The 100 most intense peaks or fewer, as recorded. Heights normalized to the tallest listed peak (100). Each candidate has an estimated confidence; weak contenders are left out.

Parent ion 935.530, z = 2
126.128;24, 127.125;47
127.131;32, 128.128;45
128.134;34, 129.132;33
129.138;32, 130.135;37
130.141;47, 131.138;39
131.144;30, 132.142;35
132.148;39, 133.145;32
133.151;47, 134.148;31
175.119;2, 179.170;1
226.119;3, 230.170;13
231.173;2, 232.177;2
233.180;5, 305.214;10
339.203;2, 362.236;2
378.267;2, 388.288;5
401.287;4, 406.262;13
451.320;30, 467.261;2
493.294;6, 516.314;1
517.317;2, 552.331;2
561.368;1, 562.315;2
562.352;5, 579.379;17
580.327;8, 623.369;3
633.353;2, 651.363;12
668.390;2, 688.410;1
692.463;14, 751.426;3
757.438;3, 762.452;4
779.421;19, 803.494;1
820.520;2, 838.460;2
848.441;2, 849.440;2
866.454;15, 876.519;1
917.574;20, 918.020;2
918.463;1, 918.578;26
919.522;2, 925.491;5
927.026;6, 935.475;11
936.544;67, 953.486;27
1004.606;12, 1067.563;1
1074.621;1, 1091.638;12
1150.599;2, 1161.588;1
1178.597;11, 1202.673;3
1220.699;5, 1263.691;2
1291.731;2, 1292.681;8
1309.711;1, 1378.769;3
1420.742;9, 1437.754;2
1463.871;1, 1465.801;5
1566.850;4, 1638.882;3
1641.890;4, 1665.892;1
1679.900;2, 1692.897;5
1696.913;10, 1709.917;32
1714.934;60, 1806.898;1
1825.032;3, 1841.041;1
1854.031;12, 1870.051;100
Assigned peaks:
mz,ion
451.320,y1 +K(tmtpro)
579.379,y2 +Q
692.463,y3 +L
820.520,y4 +Q
917.574,y5 +P
1004.606,y6 +S
1091.638,y7 +S
406.262,b1 +(tmtpro)-T
493.294,b2 +S
580.327,b3 +S
651.363,b4 +A
779.421,b5 +Q
866.454,b6 +S
953.486,b7 +S
1178.597,b9 +PQ
561.368,y2-H2O
562.352,y2-NH3
803.494,y4-NH3
1074.621,y7-NH3
1202.673,y8-NH3
562.315,b3-H2O
633.353,b4-H2O
848.441,b6-H2O
378.267,a1
552.331,a3
623.369,a4
751.426,a5
838.460,a6
925.491,a7
1150.599,a9
1870.051,parent
339.203,int(PQL)
467.261,int(PQLQ)
305.214,tag ion
126.128,reporter ion
127.125,reporter ion
127.131,reporter ion
128.128,reporter ion
128.134,reporter ion
129.132,reporter ion
129.138,reporter ion
130.135,reporter ion
130.141,reporter ion
131.138,reporter ion
131.144,reporter ion
132.142,reporter ion
132.148,reporter ion
133.145,reporter ion
133.151,reporter ion
134.148,reporter ion
849.440,b6-H2O M+1
Putative IDs: {"(tmtpro)-TSSAQSSPQLQK(tmtpro)": "99%"}
PTMs: a TMTpro tag on the N-terminus and a TMTpro tag on K12
Molecular formula: C67[13C]14H138N18[15N]4O27
Protein match: non-specific serine/threonine protein kinase (ALPK3, A0A9F2MY22)
Protein positions: 1586-1597
Protein's organism: Python bivittatus
Order taken from the database: none

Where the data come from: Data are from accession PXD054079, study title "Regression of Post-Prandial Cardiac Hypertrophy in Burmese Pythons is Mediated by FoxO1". Sample origin: Python bivittatus. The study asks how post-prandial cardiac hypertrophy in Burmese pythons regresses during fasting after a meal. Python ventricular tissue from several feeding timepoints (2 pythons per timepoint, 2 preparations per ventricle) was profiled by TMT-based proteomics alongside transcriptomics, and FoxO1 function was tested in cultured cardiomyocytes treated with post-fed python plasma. Experimental condition: material: heart ventricle tissue; mixed: pooled feeding timepoints (TMT multiplex). Digestion: trypsin. MS used: Q Exactive HF-X. Where isotope peaks gave a fragment's charge, it was converted to its singly charged m/z.